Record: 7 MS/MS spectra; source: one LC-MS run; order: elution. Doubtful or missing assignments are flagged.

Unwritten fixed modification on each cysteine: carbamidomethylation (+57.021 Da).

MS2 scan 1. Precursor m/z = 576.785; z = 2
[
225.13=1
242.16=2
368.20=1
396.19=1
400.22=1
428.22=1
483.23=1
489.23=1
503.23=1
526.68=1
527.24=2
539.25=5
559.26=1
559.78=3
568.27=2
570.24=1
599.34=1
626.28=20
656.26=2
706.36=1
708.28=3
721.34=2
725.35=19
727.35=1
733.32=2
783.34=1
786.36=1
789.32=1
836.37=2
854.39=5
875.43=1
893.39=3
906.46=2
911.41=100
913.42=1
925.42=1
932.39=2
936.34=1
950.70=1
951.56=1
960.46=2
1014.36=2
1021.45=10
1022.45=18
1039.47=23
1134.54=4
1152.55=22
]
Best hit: IQGEVSGDYGK
Chance of being right: 99%
Intensity explained: 83% | Bonds covered: 7 of 10
Annotated peaks: {"y5": 539.25, "y6": 626.28, "y7": 725.35, "y8": 854.39, "y9": 911.41, "y10": 1039.47, "b4": 428.22, "b8": 786.36, "y8-H2O": 836.37, "y9-H2O": 893.39, "y10-H2O": 1021.45, "y10-NH3": 1022.45, "b9-NH3": 932.39, "a4": 400.22, "prec-NH3²⁺": 568.27, "prec": 1152.55}

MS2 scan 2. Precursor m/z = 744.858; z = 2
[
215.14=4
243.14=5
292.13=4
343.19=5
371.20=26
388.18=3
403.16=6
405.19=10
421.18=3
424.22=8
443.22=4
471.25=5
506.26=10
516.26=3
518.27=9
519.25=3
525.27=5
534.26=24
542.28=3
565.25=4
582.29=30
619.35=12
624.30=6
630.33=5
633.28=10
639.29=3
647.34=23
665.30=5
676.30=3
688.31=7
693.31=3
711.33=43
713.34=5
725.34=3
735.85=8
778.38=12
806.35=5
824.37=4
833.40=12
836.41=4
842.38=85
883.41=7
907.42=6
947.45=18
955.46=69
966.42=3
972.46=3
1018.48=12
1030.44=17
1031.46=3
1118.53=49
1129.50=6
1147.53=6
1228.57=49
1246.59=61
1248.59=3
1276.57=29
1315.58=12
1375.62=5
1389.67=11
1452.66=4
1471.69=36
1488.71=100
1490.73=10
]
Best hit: LEQYLMEGTYNK
Chance of being right: 99%
Intensity explained: 69% | Bonds covered: 10 of 11
Annotated peaks: {"y3": 424.22, "y4": 525.27, "y5": 582.29, "y6": 711.33, "y7": 842.38, "y8": 955.46, "y9": 1118.53, "y10": 1246.59, "y11": 1375.62, "y11²⁺": 688.31, "b2": 243.14, "b3": 371.20, "b4": 534.26, "b5": 647.34, "b6": 778.38, "b7": 907.42, "b10": 1228.57, "y6-H2O": 693.31, "y7-H2O": 824.37, "a2": 215.14, "a3": 343.19, "a4": 506.26, "a5": 619.35, "prec-H2O²⁺": 735.85, "prec": 1488.71, "QY internal": 292.13}

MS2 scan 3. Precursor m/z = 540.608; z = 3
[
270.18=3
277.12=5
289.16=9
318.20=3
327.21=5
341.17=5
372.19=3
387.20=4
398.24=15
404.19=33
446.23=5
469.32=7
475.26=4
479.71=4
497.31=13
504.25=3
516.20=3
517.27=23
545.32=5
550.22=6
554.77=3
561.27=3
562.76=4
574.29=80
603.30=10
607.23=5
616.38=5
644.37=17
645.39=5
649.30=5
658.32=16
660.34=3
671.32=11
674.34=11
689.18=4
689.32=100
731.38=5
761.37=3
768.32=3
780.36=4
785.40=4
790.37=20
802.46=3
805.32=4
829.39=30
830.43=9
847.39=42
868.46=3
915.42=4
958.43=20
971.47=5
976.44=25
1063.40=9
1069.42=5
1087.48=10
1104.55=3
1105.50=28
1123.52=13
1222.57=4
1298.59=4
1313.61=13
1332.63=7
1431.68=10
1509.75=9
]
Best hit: AVVQVFEGTDGIDNR
Chance of being right: 99%
Intensity explained: 72% | Bonds covered: 11 of 14
Annotated peaks: {"y2": 289.16, "y3": 404.19, "y4": 517.27, "y5": 574.29, "y6": 689.32, "y7": 790.37, "y8": 847.39, "y9": 976.44, "y10": 1123.52, "y11": 1222.57, "b3": 270.18, "b4": 398.24, "b5": 497.31, "b6": 644.37, "y6-H2O": 671.32, "y8-H2O": 829.39, "y9-H2O": 958.43, "y9-H2O²⁺": 479.71, "y10-H2O": 1105.50, "y12-H2O": 1332.63, "y13-H2O": 1431.68, "a5": 469.32, "a6": 616.38, "FE internal": 277.12, "VVQ internal": 327.21, "QVFE internal": 504.25}

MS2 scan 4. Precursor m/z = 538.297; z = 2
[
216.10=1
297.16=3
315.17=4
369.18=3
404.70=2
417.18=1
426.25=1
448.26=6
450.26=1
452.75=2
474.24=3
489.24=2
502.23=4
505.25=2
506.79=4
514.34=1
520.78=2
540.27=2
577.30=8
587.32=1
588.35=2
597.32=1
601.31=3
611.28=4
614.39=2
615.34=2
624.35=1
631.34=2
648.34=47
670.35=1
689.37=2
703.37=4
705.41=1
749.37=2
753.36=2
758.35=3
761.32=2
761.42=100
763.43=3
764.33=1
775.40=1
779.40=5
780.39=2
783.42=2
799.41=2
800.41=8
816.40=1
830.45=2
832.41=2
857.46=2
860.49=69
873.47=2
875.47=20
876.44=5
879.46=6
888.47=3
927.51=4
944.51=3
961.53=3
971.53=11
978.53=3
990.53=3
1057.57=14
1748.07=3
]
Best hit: NTVLAEMGLK
Chance of being right: 99%
Intensity explained: 58% | Bonds covered: 7 of 9
Annotated peaks: {"y4": 448.26, "y5": 577.30, "y6": 648.34, "y7": 761.42, "y8": 860.49, "y9": 961.53, "b2": 216.10, "b8": 816.40, "y9-NH3": 944.51, "b3-H2O": 297.16}

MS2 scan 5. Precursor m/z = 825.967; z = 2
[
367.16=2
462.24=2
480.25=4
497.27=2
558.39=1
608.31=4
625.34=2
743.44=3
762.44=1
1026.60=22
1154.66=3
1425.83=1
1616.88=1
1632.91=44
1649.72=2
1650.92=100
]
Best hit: QPGTLQPSVGEVAIVR
Chance of being right: 60%
Annotated peaks: {"y7": 743.44, "y10": 1026.60, "y11": 1154.66, "b5": 497.27, "b6": 625.34, "b4-NH3": 367.16, "b5-NH3": 480.25, "b6-NH3": 608.31, "prec": 1650.92}

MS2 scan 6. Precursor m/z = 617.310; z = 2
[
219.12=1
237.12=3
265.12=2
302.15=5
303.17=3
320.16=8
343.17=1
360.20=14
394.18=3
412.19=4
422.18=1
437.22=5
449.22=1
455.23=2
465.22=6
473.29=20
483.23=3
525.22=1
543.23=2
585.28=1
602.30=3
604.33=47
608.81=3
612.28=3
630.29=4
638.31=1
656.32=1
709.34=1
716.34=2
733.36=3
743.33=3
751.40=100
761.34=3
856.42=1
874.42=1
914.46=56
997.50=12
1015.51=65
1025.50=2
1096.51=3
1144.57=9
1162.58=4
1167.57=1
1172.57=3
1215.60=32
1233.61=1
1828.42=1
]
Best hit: AFTYFMLGGAR
Chance of being right: 99%
Intensity explained: 86% | Bonds covered: 7 of 10
Annotated peaks: {"y4": 360.20, "y5": 473.29, "y6": 604.33, "y7": 751.40, "y8": 914.46, "y9": 1015.51, "y10": 1162.58, "b2": 219.12, "b3": 320.16, "b4": 483.23, "b5": 630.29, "b6": 761.34, "b7": 874.42, "y4-NH3": 343.17, "y8-NH3²⁺": 449.22, "y9-H2O": 997.50, "y10-H2O": 1144.57, "b3-H2O": 302.15, "b4-H2O": 465.22, "b5-H2O": 612.28, "b6-H2O": 743.33, "b7-H2O": 856.42, "a4": 455.23, "a5": 602.30, "prec": 1233.61, "TY-CO internal": 237.12, "TY internal": 265.12, "FTY-H2O internal": 394.18, "FTY internal": 412.19, "TYFM internal": 543.23}

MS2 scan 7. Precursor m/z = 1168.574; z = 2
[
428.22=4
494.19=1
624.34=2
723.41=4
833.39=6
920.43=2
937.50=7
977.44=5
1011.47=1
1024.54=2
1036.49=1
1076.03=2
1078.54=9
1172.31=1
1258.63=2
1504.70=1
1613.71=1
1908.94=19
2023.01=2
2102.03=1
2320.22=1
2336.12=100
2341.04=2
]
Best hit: DAQLPVVDVSAYTGSPEIM(ox)DGR
Chance of being right: 90%
Intensity explained: 93% | Bonds covered: 10 of 21
Annotated peaks: {"y4": 494.19, "y7": 833.39, "y8": 920.43, "y9": 977.44, "y15": 1613.71, "y18": 1908.94, "b4": 428.22, "b6": 624.34, "b7": 723.41, "b9": 937.50, "b10": 1024.54, "b12": 1258.63, "b11-NH3": 1078.54, "prec": 2336.12}

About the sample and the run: The sample is from Phytophthora nicotianae. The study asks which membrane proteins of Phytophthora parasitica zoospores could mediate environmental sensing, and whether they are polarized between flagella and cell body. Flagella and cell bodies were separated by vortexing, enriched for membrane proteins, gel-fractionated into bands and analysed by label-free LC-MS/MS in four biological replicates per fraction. Sample conditions: material: zoospore flagella membrane fraction; time: zoospore stage; medium: V8 liquid medium, then 2% water agar for 7 days, zoospores released in water; extract: membrane-enriched (Mem-PER), SDS-PAGE gel band in-gel tryptic digest. Digestion was done with trypsin. Spectra from timsTOF Pro.